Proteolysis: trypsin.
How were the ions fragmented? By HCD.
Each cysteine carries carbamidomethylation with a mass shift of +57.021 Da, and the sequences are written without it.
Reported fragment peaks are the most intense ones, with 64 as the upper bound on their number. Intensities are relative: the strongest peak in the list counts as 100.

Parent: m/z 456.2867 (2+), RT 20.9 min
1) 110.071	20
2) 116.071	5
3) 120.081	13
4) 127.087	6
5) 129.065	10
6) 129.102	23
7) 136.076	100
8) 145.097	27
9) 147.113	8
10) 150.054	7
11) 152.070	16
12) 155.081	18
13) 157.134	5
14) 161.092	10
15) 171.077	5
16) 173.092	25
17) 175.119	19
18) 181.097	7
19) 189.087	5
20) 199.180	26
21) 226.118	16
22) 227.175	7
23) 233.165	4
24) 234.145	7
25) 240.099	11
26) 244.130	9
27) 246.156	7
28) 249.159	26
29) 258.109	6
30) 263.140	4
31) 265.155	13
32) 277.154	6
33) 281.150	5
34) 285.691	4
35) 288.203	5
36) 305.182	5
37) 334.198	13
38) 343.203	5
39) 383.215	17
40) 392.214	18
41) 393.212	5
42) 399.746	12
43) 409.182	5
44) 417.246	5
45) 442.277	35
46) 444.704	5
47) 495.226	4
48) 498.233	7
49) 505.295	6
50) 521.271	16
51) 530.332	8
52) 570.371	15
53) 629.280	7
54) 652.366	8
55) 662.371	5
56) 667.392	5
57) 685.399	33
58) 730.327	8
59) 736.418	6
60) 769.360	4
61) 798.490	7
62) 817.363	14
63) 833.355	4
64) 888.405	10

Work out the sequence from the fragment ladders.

With a charge of 2+, the precursor at m/z 456.2867 amounts to 910.559 Da as a neutral molecule.

y ions read from the C-terminal end; the starting point is water plus a proton (19.018):
y1 175.119: +156.101 = R
y2 288.203: +113.084 = L/I
y4 442.277: +154.074 = a mass that would fit G + P
y5 570.371: +128.094 = K
y6 685.399: +115.028 = D
y7 798.490: +113.091 = L/I
How far from the last y ion to MH+? 113.08 = L/I

Result: LLDK[154.074 Da]LR, incomplete where a mass is shown. Read L as L or I.

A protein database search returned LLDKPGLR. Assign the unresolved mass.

- PG: calculated 154.074, observed 154.074
Calculated mass 910.560 Da; observed 910.559 Da.

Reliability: 0.99
Peak identities:
| m/z | ion |
|---|---|
| 442.277 | y4 |
| 685.399 | y6 |
| 199.180 | a2 |
| 175.119 | y1 |
| 570.371 | y5 |
| 334.198 | y6-H2O²⁺ |
| 399.746 | y7²⁺ |
| 227.175 | b2 |
| 798.490 | y7 |
| 343.203 | y6²⁺ |
| 288.203 | y2 |
| 667.392 | y6-H2O |
| 285.691 | y5²⁺ |